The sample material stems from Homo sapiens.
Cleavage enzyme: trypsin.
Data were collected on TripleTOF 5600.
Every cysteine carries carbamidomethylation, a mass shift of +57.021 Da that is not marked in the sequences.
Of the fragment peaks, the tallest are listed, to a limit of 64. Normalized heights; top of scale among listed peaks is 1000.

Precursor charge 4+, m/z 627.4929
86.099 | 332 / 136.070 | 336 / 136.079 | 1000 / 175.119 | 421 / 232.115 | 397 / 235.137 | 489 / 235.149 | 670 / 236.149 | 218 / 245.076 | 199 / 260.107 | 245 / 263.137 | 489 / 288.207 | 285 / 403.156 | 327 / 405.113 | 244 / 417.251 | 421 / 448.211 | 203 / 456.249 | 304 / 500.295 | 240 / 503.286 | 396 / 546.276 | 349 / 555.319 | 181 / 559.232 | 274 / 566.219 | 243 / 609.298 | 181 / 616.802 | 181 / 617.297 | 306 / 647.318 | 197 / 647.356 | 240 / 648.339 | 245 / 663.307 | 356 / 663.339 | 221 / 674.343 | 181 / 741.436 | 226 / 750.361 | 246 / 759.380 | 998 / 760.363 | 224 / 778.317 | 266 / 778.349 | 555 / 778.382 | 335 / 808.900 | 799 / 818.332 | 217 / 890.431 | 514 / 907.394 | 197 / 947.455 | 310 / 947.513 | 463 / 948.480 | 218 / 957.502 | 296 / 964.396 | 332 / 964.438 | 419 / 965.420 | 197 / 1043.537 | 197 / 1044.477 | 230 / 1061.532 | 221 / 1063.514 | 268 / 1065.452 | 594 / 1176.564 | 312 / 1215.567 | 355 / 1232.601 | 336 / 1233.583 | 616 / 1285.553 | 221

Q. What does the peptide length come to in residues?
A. 21 residues in total.

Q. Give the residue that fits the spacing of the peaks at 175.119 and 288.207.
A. Observed 113.088, residue mass 113.084, matched to leucine or isoleucine (L/I).

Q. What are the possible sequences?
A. CVNGQCVCDEGYTGEDCSQLR
Chance of being right: 0.99

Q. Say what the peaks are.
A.
175.119  y(1)
288.207  y(2)
503.286  y(4)
778.349  y(6)
907.394  y(7)
964.396  y(8)
1065.452  y(9)
1285.553  y(11)
260.107  b(2)
559.232  b(5)
818.332  b(7)
232.115  a(2)
86.099  imm(L/I)

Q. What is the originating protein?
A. Tenascin (TNC, P24821), residues 418 to 438.

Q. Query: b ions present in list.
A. b2, b5 and b7.

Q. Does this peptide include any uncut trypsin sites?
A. No, none.

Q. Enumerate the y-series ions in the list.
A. y1, y2, y4, y6, y7, y8, y9 and y11.